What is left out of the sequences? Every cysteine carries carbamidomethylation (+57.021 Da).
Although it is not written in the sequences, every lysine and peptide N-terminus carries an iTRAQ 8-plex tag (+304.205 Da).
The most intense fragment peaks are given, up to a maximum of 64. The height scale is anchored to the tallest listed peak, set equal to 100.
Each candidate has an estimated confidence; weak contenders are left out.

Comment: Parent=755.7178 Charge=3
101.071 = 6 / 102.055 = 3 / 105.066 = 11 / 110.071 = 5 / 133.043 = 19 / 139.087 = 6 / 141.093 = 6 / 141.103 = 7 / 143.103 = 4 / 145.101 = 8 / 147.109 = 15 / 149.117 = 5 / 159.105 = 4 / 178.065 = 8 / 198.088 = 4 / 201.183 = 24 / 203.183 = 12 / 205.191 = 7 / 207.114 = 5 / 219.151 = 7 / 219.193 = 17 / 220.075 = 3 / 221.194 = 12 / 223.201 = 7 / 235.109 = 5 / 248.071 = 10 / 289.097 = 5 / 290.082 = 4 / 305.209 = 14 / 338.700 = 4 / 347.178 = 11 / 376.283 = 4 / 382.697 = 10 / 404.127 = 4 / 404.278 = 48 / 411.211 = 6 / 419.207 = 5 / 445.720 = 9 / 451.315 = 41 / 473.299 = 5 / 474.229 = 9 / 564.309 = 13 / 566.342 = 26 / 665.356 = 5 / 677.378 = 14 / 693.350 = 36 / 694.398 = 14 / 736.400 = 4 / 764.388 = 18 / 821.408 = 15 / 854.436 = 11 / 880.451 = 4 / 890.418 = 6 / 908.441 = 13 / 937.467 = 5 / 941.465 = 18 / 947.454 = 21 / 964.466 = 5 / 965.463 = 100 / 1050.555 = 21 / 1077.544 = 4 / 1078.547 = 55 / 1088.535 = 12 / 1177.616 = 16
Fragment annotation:
965.46: b7
1078.55: b8
404.28: b1
451.32: y1
693.35: b3
566.34: y2
1050.56: a8
947.45: b7-H2O
133.04: imm C(cam)
941.47: y5
764.39: b4
1177.62: b9
821.41: b5
694.40: y3
305.21: intact tag
677.38: y3-NH3
908.44: b6
564.31: b2
1088.54: y6
854.44: y4
248.07: internal SC
101.07: imm Q
207.11: internal FS-CO
289.10: internal CQ
419.21: y4-NH3(2+)
235.11: internal FS
665.36: a3
937.47: a7
376.28: a1
880.45: a6
338.70: y3-H2O(2+)
102.06: imm E
220.08: internal SC-CO
Top hit: VCEAGSGLVFSCQDK
ID confidence: 99%
Could also be: -
Modified residues: only the fixed ones | Molecular formula: C82[13C]14H157N25[15N]2O31S2 | Monoisotopic mass: 2264.1391 Da | Mass error: -3.3 ppm | Intensity explained: 71% | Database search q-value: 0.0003 | Source protein: Tumor necrosis factor receptor superfamily member 16 (NGFR, A0A8C2SJ21) | Protein positions: 127-141 | Taxon: Capra hircus | Neutral mass: 2264.132 Da

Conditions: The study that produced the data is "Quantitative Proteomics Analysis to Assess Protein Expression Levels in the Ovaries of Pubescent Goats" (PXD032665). The sample was taken from Capra hircus. Conditions of this sample: strain: Anhui white goat; material: ovary; itraq mix: prepubertal and pubertal ovaries. The proteins underwent trypsin digestion. The instrument used was Q Exactive HF.